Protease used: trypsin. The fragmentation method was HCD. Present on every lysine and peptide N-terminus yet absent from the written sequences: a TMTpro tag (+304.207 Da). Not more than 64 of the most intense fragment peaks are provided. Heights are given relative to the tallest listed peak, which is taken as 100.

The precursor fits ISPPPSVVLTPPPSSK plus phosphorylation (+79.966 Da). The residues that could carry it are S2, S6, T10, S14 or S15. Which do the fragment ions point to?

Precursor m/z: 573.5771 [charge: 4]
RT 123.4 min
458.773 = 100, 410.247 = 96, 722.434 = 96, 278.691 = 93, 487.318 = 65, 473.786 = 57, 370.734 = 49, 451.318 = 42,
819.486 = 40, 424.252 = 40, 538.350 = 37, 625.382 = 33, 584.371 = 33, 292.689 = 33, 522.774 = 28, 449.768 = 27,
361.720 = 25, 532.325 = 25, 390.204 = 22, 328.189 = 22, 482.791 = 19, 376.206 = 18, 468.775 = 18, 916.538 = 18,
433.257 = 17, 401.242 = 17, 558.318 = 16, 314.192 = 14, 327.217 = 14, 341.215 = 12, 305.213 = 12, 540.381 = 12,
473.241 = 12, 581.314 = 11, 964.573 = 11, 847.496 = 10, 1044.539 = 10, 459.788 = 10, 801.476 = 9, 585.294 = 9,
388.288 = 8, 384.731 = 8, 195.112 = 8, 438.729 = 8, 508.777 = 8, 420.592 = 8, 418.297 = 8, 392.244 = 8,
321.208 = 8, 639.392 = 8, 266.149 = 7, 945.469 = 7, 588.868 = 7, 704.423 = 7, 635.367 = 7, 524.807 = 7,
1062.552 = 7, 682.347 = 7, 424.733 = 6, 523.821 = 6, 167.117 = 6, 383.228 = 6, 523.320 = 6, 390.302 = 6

Assigned site S2: IS(+79.97)PPPSVVLTPPPSSK. The assignment to S2 agrees with b2 at 585.294 and b3 at 682.347, while the assignment to S6 does not. Ion evidence (b2 at 585.294, b3 at 682.347 and b7 at 1062.552) fits S2, not T10. y5++ at 410.247, y6++ at 458.773 and y4 at 722.434: consistent with S2, not with S14.

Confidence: very high
Peak identities: 167.117 [int(PP-CO)]; 195.112 [int(PP)]; 305.213 [cleaved tag]; 361.720 [y4++]; 383.228 [int(PSVV)]; 390.302 [a1]; 401.242 [y5-H2O++]; 410.247 [y5++]; 418.297 [b1]; 449.768 [y6-H2O++]; 451.318 [y1]; 458.773 [y6++]; 487.318 [b2-H3PO4]; 538.350 [y2]; 584.371 [b3-H3PO4]; 585.294 [b2]; 625.382 [y3]; 682.347 [b3]; 704.423 [y4-H2O]; 722.434 [y4]; 801.476 [y5-H2O]; 819.486 [y5]; 916.538 [y6]; 945.469 [b6-H2O]; 964.573 [b7-H3PO4]; 1044.539 [b7-H2O]; 1062.552 [b7]